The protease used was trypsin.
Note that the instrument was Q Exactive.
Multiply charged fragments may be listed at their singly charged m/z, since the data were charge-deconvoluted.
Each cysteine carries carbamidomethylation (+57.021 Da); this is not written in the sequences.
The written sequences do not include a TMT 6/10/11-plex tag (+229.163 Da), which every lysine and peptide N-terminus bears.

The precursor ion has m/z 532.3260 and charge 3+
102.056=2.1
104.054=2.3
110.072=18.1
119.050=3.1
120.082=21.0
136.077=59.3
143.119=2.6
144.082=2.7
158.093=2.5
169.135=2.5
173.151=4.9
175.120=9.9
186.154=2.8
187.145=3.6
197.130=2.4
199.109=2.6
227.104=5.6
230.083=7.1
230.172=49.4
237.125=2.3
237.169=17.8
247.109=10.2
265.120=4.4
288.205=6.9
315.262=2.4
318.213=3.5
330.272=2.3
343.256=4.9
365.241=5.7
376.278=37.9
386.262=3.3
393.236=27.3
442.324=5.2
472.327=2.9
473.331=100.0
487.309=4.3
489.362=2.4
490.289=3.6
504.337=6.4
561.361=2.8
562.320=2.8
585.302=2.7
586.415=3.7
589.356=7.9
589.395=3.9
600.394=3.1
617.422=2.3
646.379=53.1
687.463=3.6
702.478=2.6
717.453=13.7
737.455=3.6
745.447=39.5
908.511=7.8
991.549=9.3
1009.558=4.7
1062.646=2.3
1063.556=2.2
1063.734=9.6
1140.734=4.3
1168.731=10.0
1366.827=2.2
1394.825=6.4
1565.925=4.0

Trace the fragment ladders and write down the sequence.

Precursor neutral mass is 1593.956 Da (m/z 532.3260, charge state 3+).

The y-ion series, read from the C-terminus, with a start of 19.018 (water plus a proton):
y1 376.278: +357.260 = K(+229.16)
y2 473.331: +97.053 = P
y3 586.415: +113.084 = L/I
y4 687.463: +101.048 = T
From: last y ion; to: whole peptide (MH+); difference: 907.50 = an unread stretch

With a proton (1.007) as the starting point, the b ladder from the N-terminus reads:
b1 393.236: +392.229 = Y with the terminal +229.16
b2 490.289: +97.053 = P
b3 589.356: +99.067 = V
b4 646.379: +57.023 = G
b5 745.447: +99.068 = V
b6 908.511: +163.064 = Y
b7 1009.558: +101.047 = T
Interval from the last b ion to the full peptide (MH+ less H2O): 567.39 = an unread stretch

The assignment is YPVGVYTLPK, and calculation gives its mass as 1593.954 Da. The ladders do not distinguish L from I.

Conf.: firm
Fragment matches: 136.077 = Y immonium | 169.135 = int. PV-28 | 197.130 = int. PV | 230.172 = tag ion | 237.125 = int. YT-28 | 237.169 = y(2)^2 | 247.109 = int. YT-18 | 265.120 = int. YT | 365.241 = a(1) | 376.278 = y(1) | 393.236 = b(1) | 473.331 = y(2) | 490.289 = b(2) | 561.361 = a(3) | 586.415 = y(3) | 589.356 = b(3) | 646.379 = b(4) | 687.463 = y(4) | 717.453 = a(5) | 745.447 = b(5) | 908.511 = b(6) | 991.549 = b(7)-18 | 1009.558 = b(7)